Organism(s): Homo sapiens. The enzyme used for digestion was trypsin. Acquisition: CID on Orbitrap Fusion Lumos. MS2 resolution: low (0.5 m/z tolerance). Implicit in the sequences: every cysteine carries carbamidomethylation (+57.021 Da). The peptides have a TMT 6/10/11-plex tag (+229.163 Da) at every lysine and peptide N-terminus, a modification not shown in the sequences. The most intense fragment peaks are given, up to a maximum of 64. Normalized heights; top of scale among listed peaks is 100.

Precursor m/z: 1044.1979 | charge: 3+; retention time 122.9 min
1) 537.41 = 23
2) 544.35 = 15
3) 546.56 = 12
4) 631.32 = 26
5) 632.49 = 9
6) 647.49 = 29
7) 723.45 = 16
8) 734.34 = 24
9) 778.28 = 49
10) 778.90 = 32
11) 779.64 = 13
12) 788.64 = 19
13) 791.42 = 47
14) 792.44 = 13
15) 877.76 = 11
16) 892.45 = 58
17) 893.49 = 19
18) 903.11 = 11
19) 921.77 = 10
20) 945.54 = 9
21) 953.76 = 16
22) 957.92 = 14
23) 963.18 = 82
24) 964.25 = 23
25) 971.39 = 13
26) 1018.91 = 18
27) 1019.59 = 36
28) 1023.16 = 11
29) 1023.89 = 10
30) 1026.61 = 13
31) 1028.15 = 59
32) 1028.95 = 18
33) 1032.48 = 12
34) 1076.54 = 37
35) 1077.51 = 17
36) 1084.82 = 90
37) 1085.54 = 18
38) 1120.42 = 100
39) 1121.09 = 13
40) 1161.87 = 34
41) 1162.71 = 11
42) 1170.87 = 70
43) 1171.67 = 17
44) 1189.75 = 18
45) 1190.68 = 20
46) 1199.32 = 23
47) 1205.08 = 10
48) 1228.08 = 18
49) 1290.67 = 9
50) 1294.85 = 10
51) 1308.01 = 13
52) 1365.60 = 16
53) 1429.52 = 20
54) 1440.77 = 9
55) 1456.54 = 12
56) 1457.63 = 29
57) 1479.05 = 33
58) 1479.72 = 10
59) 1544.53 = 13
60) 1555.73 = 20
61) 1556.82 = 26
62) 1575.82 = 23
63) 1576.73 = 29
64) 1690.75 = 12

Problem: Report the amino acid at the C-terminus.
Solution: Residue: arginine (R).

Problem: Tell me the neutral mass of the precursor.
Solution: (m/z − 1.00728) × 3 = 3129.572 Da.

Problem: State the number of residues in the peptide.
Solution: A total of 29 residues.

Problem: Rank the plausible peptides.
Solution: AIHTAPVATMAFDPTSTLLATGGCDGAVR
Confidence: 99%
Other contenders: n/a

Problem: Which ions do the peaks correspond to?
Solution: 546.56 is b9++, 647.49 is b11++, 723.45 is b5+, 734.34 is y7+, 778.28 is b13++, 788.64 is y16++, 791.42 is y8+, 792.44 is y8+ 13C, 877.76 is b15++, 892.45 is y9+, 893.49 is y9+ 13C, 971.39 is b17++, 1028.15 is b18++, 1076.54 is y11+, 1077.51 is y11+ 13C, 1084.82 is b19++, 1120.42 is b20++, 1161.87 is b21-H2O++, 1170.87 is b21++, 1189.75 is y12+, 1199.32 is b22++, 1205.08 is y24++, 1290.67 is y13+, 1308.01 is b24++, 1429.52 is b27++, 1440.77 is b12+, 1479.05 is b28++, 1555.73 is b13+, 1575.82 is y16+, 1690.75 is y17+

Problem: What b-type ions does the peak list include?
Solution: b5, b9, b11, b12, b13, b15, b17, b18, b19, b20, b21, b22, b24, b27 and b28.

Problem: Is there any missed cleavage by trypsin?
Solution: Count: 0.